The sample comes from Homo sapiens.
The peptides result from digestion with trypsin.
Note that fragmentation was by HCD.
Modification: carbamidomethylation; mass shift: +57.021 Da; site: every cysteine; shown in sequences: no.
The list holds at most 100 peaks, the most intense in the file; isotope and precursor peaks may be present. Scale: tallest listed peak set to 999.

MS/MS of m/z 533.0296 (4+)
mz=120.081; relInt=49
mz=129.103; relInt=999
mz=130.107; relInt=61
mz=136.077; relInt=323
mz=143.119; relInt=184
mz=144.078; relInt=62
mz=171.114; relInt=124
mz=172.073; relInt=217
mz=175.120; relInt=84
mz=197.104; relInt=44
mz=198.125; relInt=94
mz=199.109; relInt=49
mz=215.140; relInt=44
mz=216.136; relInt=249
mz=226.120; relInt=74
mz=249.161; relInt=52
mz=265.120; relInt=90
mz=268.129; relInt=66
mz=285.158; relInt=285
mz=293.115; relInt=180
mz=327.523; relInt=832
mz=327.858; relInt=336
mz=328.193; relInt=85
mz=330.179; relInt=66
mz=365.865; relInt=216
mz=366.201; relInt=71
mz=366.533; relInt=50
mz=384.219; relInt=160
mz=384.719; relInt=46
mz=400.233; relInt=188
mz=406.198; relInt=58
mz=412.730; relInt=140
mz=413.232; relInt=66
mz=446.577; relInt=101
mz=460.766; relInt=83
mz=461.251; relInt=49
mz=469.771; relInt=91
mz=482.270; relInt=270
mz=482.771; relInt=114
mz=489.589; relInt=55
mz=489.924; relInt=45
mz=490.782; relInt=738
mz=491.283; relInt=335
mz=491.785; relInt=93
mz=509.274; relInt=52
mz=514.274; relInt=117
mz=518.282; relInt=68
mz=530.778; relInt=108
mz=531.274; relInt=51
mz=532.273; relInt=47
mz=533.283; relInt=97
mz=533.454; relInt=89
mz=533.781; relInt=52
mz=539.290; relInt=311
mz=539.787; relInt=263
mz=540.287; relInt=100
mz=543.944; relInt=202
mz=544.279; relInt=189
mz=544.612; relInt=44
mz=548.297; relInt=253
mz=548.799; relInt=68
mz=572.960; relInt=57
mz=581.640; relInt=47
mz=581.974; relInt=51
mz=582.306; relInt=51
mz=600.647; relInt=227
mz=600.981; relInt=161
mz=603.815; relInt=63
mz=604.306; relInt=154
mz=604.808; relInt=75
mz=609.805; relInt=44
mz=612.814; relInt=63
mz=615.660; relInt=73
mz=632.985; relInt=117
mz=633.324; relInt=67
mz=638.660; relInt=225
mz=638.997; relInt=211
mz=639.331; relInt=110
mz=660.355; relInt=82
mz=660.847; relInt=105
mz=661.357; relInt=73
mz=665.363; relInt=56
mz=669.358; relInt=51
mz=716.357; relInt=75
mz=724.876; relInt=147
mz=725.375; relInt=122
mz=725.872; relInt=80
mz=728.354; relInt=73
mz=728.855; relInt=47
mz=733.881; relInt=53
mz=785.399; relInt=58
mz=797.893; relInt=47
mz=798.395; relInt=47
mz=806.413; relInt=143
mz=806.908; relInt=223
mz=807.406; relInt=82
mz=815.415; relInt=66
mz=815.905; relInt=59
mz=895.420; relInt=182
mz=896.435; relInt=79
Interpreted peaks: y1+ +R at 175.120, y4+ +PAG at 400.233, y5+ +N at 514.274, y7++ +PR at 384.219, y9++ +GR at 490.782, y9+++ at 327.523, y10++ +N(+0.98) at 548.297, y10+++ at 365.865, y11++ +E at 612.814, y12++ +I at 669.358, y12+++ at 446.577, y13++ +E at 733.881, y13+++ at 489.589, y14++ +Y at 815.415, y14+++ at 543.944, y15+++ +L at 581.640, y16+++ +G at 600.647, y17+++ +N at 638.660, b2+ +SK at 216.136, b3+ +N at 330.179, y11-H2O++ at 603.815, y11-NH3++ at 604.306, y12-H2O++ at 660.355, y12-NH3++ at 660.847, y13-H2O++ at 724.876, y14-H2O++ at 806.413, b2-H2O+ at 198.125, b2-NH3+ at 199.109, b5-H2O+ at 482.270, GL-CO internal at 143.119, NG-CO internal at 144.078, GL internal at 171.114, NG internal at 172.073, PAG internal at 226.120, YE-CO internal at 265.120, NGL internal at 285.158, YE internal at 293.115, LYE internal at 406.198, immonium Y at 136.077, y9+++ isotope at 327.858, y9+++ 2nd isotope at 328.193, y10+++ isotope at 366.201, y10+++ 2nd isotope at 366.533, y7++ isotope at 384.719, y13+++ isotope at 489.924, y9++ isotope at 491.283, y9++ 2nd isotope at 491.785, y14+++ isotope at 544.279, y14+++ 2nd isotope at 544.612, y10++ isotope at 548.799, y15+++ isotope at 581.974, y15+++ 2nd isotope at 582.306, y16+++ isotope at 600.981, y11-NH3++ isotope at 604.808, y17+++ isotope at 638.997, y17+++ 2nd isotope at 639.331, y13-H2O++ isotope at 725.375, y13-H2O++ 2nd isotope at 725.872, y14-H2O++ isotope at 806.908, y14-H2O++ 2nd isotope at 807.406
Suggested sequence: SKNGLYEIEN(+0.98)GRPRNPAGR
Est. probability: 99%
Alternatives: none
Modifications: deamidation on N10
Chemical formula: C89H145N31O30
Precursor error: +5.6 ppm
Share of listed intensity explained: 68%
Source protein: ADP-ribose pyrophosphatase, mitochondrial (NUDT9, Q9BW91)
Precursor neutral mass: 2128.089 Da